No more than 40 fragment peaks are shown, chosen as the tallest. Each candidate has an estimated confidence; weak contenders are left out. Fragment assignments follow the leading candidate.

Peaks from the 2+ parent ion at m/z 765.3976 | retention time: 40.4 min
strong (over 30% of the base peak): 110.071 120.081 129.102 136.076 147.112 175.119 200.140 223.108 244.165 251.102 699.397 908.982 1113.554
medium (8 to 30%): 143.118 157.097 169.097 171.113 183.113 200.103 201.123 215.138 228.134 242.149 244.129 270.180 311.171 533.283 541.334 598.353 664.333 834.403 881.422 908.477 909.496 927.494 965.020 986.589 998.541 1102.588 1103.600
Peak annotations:
- 147.112: y1 +K
- 244.165: y2 +P
- 541.334: y5 +PSI
- 598.353: y6 +G
- 699.397: y7 +T
- 998.541: y10 +ADI
- 157.097: b2 +VG
- 270.180: b3 +I
- 909.496: y9-H2O
- 129.102: a2
Likeliest peptide: VGIM[+15.9949]DADITGPSIPK
Confidence: 99%
PTMs: oxidation on M4 | Elemental formula: C66H112N16O23S | Bond coverage: 8 of 14 | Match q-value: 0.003 | Neutral mass: 1528.781 Da | Order taken from the database: V1-G2, M4-D5, A6-I8, P11-I13

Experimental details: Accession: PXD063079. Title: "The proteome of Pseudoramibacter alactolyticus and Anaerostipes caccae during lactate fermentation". Organisms in this study: Anaerostipes caccae and Pseudoramibacter alactolyticus. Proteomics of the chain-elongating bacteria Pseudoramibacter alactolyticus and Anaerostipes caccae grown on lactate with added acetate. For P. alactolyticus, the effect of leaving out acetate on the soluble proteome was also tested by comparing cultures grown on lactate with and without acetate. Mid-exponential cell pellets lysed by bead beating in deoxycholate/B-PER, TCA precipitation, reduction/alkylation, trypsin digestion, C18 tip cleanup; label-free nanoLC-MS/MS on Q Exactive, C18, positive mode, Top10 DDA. Conditions of this sample: material: cells; time: mid-exponential phase. Proteins were proteolysed with trypsin. Measured on Q Exactive (HCD).